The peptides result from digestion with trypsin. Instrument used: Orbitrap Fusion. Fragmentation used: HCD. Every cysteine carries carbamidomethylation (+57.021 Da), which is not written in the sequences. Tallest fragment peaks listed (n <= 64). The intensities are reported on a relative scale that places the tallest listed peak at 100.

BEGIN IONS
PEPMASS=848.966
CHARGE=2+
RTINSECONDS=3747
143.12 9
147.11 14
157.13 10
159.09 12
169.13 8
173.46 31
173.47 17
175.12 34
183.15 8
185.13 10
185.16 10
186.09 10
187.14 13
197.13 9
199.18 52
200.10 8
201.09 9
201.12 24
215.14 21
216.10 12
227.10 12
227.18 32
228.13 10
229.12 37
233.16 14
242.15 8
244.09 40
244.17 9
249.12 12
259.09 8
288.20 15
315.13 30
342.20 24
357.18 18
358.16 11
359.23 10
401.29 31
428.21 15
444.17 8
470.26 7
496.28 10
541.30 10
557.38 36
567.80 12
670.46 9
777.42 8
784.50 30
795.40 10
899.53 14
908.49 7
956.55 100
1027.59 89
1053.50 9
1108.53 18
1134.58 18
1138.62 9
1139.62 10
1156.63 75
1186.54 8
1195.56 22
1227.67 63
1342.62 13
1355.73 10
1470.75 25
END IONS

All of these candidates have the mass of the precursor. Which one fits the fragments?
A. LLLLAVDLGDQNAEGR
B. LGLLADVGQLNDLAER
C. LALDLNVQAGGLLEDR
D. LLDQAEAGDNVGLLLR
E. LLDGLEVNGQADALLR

Choice D (LLDQAEAGDNVGLLLR). b and y ions matched in the spectrum: 3 for A, 1 for B, 2 for C, 16 for D and 7 for E.

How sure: 99%
Peaks accounted for: y1+ 175.12, y2+ 288.20, y3+ 401.29, y6+ 670.46, y7+ 784.50, y8+ 899.53, y9+ 956.55, y10+ 1027.59, y11+ 1156.63, y12+ 1227.67, y13+ 1355.73, y14+ 1470.75, b2+ 227.18, b3+ 342.20, b4+ 470.26, b5+ 541.30, y11-H2O+ 1138.62, b11-H2O+ 1108.53, a2+ 199.18, internal QA 200.10, internal AE 201.09, internal LD-CO 201.12, internal DQ-CO 216.10, internal LD 229.12, internal DQ 244.09, internal DQA 315.13, internal LDQ 357.18, internal LDQA 428.21, internal DQAE 444.17, y11-H2O+ isotope 1139.62